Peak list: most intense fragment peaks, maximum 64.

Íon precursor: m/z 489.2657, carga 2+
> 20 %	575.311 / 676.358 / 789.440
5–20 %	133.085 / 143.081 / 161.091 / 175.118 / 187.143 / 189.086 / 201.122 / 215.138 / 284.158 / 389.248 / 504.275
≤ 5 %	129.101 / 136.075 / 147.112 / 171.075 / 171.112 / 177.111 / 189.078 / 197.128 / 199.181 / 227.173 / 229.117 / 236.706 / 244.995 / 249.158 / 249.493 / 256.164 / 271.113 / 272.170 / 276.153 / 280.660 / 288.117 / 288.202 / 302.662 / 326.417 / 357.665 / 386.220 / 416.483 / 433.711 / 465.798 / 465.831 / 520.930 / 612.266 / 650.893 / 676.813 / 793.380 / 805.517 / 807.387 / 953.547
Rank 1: STITADLTR - 0.99
PTMs: none | Formula: C40H72N12O16 | Error: -2.1 ppm | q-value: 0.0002 | Neutral mass: 976.517 Da
Assigned peaks: 676.358 = y6; 575.311 = y5; 789.440 = y7; 189.086 = b2; 389.248 = y3; 284.158 = b3-H2O; 161.091 = a2; 187.143 = internal TI-CO; 504.275 = y4; 175.118 = y1; 201.122 = internal DL-CO; 215.138 = internal TI; 386.220 = y7-H2O²⁺; 229.117 = internal DL; 171.075 = b2-H2O; 197.128 = internal TI-H2O; 288.117 = internal TAD

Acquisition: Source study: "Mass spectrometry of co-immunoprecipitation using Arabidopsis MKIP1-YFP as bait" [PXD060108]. The sample comes from Arabidopsis thaliana. Soluble leaf proteins immunoprecipitated with anti-YFP µMACS beads; TCA precipitation, microwave trypsin digestion, optional Phoenix cleanup; nanoAcquity C18 90-min gradient, Q Exactive DDA top12 HCD; MaxQuant. Proteolytic enzyme: trypsin. Recorded on Q Exactive. Note that fragments of known charge are reported as if singly charged.